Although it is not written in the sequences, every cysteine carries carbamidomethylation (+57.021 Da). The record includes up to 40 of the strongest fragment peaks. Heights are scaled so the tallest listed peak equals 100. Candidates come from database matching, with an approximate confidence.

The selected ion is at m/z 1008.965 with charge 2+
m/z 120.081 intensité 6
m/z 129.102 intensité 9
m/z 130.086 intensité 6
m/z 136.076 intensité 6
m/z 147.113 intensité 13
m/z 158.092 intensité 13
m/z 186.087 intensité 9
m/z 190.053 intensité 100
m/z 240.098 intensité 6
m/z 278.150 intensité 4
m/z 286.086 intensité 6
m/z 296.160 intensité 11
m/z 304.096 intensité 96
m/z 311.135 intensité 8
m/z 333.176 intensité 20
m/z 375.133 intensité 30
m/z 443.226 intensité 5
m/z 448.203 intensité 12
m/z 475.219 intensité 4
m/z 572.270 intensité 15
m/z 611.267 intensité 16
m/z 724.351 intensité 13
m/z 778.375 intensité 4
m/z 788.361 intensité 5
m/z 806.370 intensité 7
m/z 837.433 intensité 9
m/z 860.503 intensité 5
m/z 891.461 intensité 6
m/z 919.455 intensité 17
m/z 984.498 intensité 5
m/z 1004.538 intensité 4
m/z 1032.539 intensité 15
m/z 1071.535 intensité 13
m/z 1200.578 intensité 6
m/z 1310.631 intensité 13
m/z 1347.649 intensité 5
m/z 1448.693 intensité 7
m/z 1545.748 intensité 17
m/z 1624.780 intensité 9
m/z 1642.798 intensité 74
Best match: [Acetyl]-M[Oxidation]NAPPTFESFLLYDGEK, 0.99
Chemical formula: C92H133N19O30S; Share of listed intensity explained: 88%; Backbone bonds with an ion: 15 of 16; Protein match: DNA-directed RNA polymerase II subunit RPB11 (LOC118266972, A0A2H1WXU7); Protein positions: 1-17; Taxon: Spodoptera frugiperda; Neutral mass: 2015.915 Da
What each peak is:
imm F	120.081
y1-H2O	129.102
y1-NH3	130.086
imm Y	136.076
y1	147.113
int(NA-CO)	158.092
int(NA)	186.087
b1	190.053
b2-CH4SO	240.098
int(PPT-H2O)	278.150
b2-H2O	286.086
int(PPT)	296.160
b2	304.096
b3-CH4SO	311.135
y3	333.176
b3	375.133
int(PPTF)	443.226
y4	448.203
int(PTFE)	475.219
int(PPTFE)	572.270
y5	611.267
y6	724.351
y7	837.433
y8	984.498
y9	1071.535
y10	1200.578
y11	1347.649
y12	1448.693
y13	1545.748
y14-H2O	1624.780
y14	1642.798

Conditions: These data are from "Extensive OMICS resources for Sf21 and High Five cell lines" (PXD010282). The study's record names Spodoptera frugiperda and Trichoplusia ni. Sample conditions: strain: Sf21; material: cells; extract: tryptic peptides, high pH reversed-phase prefractionated; method: MaxQuant Andromeda peak list, HCD FTMS. Digested with trypsin. Peaks come from MaxQuant's processed lists, in which most multiply charged fragments are given as 1+.